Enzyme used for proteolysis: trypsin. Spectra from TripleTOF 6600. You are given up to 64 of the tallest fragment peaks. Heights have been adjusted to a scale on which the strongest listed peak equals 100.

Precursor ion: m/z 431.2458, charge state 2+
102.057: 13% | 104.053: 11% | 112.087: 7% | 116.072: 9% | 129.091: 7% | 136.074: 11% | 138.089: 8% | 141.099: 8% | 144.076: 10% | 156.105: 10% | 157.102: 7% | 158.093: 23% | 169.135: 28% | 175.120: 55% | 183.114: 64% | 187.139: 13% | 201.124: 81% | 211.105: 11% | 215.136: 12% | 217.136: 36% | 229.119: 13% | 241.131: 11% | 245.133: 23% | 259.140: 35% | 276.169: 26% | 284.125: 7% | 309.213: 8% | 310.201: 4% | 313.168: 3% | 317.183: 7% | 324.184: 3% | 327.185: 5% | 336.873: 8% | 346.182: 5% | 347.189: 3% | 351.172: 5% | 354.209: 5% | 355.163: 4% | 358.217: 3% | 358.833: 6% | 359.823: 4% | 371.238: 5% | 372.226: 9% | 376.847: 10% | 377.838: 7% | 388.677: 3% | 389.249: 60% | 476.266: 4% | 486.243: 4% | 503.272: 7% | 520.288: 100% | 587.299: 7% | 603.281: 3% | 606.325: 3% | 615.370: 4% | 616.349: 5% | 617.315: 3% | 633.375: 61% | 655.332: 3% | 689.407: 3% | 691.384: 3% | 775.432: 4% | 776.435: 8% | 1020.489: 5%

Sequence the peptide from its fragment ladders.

Since the precursor at m/z 431.2458 has charge 2+, its neutral mass is 860.477 Da.

The y series is read from the C-terminus and starts from water plus a proton (19.018):
y1 175.120: +156.102 = R
y2 276.169: +101.049 = T
y3 389.249: +113.080 = L/I
y4 520.288: +131.039 = M
y5 633.375: +113.087 = L/I
The gap from the last y ion to the whole peptide (MH+) is 228.11, which corresponds to tentatively D + L/I, or E + V, or M + P, order unknown

That gives <228.11>LMLTR; these steps do not settle the rest. Mass does not tell L from I, so L stands for either.

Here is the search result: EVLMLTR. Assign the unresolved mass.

Gap 228.11 -> EV (228.111)
The peptide's calculated mass is 860.479 Da.

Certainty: 99%
Fragment assignments:
520.288 → y4
201.124 → a2
633.375 → y5
389.249 → y3
175.120 → y1
217.136 → int LM-CO
259.140 → y2-NH3
276.169 → y2
245.133 → int LM
158.093 → y1-NH3
229.119 → b2
104.053 → imm(M)
211.105 → b2-H2O
372.226 → y3-NH3
112.087 → imm(R-NH3)
503.272 → y4-NH3
371.238 → y3-H2O
346.182 → int MLT
616.349 → y5-NH3
615.370 → y5-H2O
358.217 → y6-NH3++